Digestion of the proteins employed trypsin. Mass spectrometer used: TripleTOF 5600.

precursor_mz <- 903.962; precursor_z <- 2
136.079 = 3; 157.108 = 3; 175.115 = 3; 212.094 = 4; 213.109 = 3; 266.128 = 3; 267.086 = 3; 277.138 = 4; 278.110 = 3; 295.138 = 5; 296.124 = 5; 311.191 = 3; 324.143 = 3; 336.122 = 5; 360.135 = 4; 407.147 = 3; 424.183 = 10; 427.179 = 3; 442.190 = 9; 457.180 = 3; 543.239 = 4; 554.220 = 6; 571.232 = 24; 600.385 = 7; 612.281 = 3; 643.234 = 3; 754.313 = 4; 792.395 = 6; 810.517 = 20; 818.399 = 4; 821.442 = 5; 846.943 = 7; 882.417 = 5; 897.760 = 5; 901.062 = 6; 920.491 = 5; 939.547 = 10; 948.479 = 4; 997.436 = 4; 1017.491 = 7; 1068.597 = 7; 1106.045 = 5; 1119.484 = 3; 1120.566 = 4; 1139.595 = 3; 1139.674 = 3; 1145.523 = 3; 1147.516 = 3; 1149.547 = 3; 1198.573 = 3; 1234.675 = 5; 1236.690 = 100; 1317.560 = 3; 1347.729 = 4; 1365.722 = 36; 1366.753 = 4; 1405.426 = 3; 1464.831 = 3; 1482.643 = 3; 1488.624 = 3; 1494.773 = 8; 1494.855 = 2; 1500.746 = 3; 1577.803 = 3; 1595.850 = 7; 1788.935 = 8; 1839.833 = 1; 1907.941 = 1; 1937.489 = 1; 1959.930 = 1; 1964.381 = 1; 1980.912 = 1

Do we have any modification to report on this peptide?
No reportable modification.

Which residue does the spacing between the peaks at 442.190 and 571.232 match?
Peak-to-peak difference 129.042; matches glutamate (E), residue mass 129.043.

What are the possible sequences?
NPTEEPAEEPLGAALLR (high)

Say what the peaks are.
{"157.108": "y(1)-H2O", "295.138": "b(3)-H2O", "296.124": "b(3)-NH3", "424.183": "b(4)-H2O", "427.179": "int(EEPA)", "442.190": "b(4)", "543.239": "a(5)", "571.232": "b(5)", "600.385": "y(6)", "810.517": "y(8)", "846.943": "y(16)++", "939.547": "y(9)", "1068.597": "y(10)", "1236.690": "y(12)", "1347.729": "y(13)-H2O", "1365.722": "y(13)", "1494.773": "y(14)", "1577.803": "y(15)-H2O"}

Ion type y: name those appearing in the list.
y6, y8, y9, y10, y12, y13, y14 and y16.

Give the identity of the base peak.
At m/z 1236.690: y(12), corresponding to the last 12 residues (PAEEPLGAALLR), charge 1+.